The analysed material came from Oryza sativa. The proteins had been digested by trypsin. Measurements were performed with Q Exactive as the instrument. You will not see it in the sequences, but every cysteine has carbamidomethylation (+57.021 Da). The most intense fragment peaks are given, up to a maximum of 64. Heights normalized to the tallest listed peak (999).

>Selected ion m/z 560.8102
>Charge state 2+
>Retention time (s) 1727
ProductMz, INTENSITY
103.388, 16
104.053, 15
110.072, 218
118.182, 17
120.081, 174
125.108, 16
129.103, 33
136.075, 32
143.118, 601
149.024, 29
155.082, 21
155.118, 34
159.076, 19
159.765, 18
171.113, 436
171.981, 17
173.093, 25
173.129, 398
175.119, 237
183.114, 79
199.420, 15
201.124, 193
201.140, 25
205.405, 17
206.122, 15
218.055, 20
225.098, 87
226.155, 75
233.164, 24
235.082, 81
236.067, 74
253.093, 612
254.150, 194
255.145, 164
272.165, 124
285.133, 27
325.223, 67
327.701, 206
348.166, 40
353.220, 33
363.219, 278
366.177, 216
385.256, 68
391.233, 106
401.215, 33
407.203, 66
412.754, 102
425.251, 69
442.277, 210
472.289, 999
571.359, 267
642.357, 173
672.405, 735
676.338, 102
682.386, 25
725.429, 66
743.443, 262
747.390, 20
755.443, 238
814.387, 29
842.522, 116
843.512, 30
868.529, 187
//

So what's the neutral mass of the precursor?
It comes to 1119.606 Da, via (m/z − 1.00728) × 2.

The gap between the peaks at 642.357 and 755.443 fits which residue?
A difference of 113.086 is observed; it matches leucine or isoleucine (L/I), residue mass 113.084.

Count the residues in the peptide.
It has 10 residues.

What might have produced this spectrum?
DHLIAEPGLR (high, 98%)

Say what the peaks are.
{"110.072": "imm(H)", "175.119": "y_1", "225.098": "a_2", "235.082": "b_2-H2O", "253.093": "b_2", "348.166": "b_3-H2O", "366.177": "b_3", "425.251": "y_4-NH3", "442.277": "y_4", "642.357": "y_6", "755.443": "y_7", "868.529": "y_8"}